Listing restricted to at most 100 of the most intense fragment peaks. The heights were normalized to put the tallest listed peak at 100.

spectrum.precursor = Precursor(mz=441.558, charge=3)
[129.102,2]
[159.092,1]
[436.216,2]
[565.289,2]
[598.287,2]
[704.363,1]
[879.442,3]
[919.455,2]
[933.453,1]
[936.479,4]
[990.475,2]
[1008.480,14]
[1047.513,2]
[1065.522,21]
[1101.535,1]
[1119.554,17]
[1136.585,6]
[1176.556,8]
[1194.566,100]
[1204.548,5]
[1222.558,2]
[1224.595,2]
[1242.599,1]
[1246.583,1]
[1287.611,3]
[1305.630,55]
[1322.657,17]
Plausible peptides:
- KEENTRFRGW 0.90
Mods: none
Chemical formula: C58H87N19O17
Theoretical neutral mass: 1321.6527 Da
Share of listed intensity explained: 58%
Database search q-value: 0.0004
Measured neutral mass: 1321.652 Da
Order not fixed by the main ion series: N4-R6, F7-W10
Assignments:
159.092,imm. W
565.289,y4
704.363,y5-NH3
919.455,y7-NH3
936.479,y7
1047.513,y8-H2O
1065.522,y8
1101.535,b9-NH3
1176.556,y9-H2O
1194.566,y9
1322.657,precursor

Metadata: Sample source (organism): Homo sapiens. The sample: strain: C8166; material: T cell line cells; treatment: uninfected; extract: HLA class I-bound peptides (W6/32 immunoprecipitation). The experiment did not involve protease digestion of the sample. The peptides were measured on Orbitrap Fusion Lumos.